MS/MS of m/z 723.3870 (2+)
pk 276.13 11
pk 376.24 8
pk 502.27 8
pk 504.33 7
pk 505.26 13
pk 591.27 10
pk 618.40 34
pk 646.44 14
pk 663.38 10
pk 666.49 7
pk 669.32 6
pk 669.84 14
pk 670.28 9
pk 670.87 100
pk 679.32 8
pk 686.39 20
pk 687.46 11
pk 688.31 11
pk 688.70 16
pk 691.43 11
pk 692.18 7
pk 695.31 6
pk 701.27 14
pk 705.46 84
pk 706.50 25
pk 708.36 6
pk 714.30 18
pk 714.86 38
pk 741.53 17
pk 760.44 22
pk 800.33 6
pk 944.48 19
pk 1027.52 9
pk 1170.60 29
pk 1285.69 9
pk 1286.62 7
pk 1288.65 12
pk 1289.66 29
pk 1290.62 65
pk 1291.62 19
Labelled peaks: 276.13 [y2 +TR], 502.27 [y4 +PE], 686.39 [y6 +PS], 800.33 [y7 +N], 1027.52 [y9 +LN], 646.44 [b3 +[TMTpro]-NLN], 760.44 [b4 +N], 944.48 [b6 +PS], 1170.60 [b8 +PE], 669.32 [y6-NH3], 505.26 [y9-H2O(2+)], 504.33 [a2], 618.40 [a3], 714.86 [precursor-H2O(2+)], 687.46 [y6 M+1]
Best match: [TMTpro]-NLNNPSPETR
ID confidence: confident
PTMs: a TMTpro tag on the N-terminus
Molecular formula: C54[13C]7H101N17[15N]2O21
Calculated monoisotopic mass: 1444.7595 Da
Precursor error: -0.0 ppm
Observed mass: 1444.759 Da
Order not fixed by the main ion series: L2-N3, P5-S6, P7-E8, T9-R10

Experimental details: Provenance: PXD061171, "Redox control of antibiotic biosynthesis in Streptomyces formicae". The analysed material came from Streptomyces formicae. Enzyme used for proteolysis: trypsin. Instrument and fragmentation method: Orbitrap Eclipse, CID. Fragments were measured at unit resolution, so match them within 0.5 m/z.